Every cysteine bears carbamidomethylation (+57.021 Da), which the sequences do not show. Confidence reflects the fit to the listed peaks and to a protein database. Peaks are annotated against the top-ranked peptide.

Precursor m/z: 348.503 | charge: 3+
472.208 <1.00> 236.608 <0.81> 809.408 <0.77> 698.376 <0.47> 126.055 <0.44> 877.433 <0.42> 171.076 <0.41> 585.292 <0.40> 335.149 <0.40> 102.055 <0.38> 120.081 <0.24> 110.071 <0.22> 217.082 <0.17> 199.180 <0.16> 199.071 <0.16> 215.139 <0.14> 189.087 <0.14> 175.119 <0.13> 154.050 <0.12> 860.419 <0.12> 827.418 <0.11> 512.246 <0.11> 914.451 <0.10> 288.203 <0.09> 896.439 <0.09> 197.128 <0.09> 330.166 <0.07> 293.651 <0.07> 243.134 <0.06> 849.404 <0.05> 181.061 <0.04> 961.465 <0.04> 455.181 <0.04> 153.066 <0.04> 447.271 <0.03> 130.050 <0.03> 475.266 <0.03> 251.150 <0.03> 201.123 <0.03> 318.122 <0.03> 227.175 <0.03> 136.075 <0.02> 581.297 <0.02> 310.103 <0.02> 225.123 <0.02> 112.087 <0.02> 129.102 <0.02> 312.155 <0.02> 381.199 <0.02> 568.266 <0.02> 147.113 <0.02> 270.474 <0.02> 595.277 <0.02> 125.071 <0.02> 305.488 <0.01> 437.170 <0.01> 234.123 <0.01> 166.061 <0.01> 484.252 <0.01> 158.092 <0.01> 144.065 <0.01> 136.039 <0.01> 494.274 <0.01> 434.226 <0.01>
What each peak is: y3 at 472.21, y3++ at 236.61, y6-H2O at 809.41, y5 at 698.38, y4 at 585.29, y2 at 335.15, a1 at 102.06, H immonium at 110.07, b2 at 217.08, int LI-CO at 199.18, b2-H2O at 199.07, int EL-CO at 215.14, a2 at 189.09, y1 at 175.12, y6 at 827.42, y7 at 914.45, y7-H2O at 896.44, int SEL at 330.17, int EL at 243.13, y3-NH3 at 455.18, int IH at 251.15, y2-NH3 at 318.12, int LI at 227.18, int EL-H2O at 225.12, R-NH3 immonium at 112.09, int SEL-H2O at 312.16, y4-NH3 at 568.27, y7+++ at 305.49, y1-NH3 at 158.09
Call: ESELIHCR (65%); alternatively ESLEIHCR (30%)
More than one peptide fits the precursor and some of the fragments.

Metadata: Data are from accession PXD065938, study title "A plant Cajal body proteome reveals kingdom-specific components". The sample is from Nicotiana benthamiana. Recorded for this sample: material: leaf nuclear fractions and isolated Cajal bodies; extract: fluorescence-activated sorted nuclei and particles, crosslink reversed; method: label-free, Orbitrap Exploris 480, top20 HCD; pooled peak list. Digest: trypsin. Charge deconvolution was applied to those fragments whose charge was readable.